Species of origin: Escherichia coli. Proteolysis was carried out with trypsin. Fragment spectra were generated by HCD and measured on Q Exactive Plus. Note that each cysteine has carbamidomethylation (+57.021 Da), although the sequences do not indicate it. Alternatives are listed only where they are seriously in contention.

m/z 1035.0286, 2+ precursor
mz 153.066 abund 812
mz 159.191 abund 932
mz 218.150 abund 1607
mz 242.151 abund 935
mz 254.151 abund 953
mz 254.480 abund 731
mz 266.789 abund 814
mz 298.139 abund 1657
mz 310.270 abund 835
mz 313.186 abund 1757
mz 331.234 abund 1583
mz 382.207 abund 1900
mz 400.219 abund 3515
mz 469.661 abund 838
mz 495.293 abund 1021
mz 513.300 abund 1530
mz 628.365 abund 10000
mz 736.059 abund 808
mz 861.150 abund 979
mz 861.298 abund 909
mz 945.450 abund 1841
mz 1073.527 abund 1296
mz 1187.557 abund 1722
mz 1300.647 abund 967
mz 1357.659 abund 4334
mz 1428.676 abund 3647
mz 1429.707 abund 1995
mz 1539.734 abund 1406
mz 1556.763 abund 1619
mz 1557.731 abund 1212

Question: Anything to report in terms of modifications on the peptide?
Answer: No modification to report.

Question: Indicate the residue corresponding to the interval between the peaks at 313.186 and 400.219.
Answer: Observed 87.033, residue mass 87.032, matched to serine (S).

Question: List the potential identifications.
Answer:
- ALQSLQAGLNQSDDPAEIAK 99%

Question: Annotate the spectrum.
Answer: y2 (218.150) | y3 (331.234) | y6 (628.365) | y9 (945.450) | y10 (1073.527) | y11 (1187.557) | y12 (1300.647) | y13 (1357.659) | y14 (1428.676) | y15 (1556.763) | b3 (313.186) | b4 (400.219) | b5 (513.300) | y15-NH3 (1539.734) | b4-H2O (382.207) | b5-H2O (495.293) | internal LQ (242.151) | internal PAE (298.139)

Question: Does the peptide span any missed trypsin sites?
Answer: Missed sites: 0.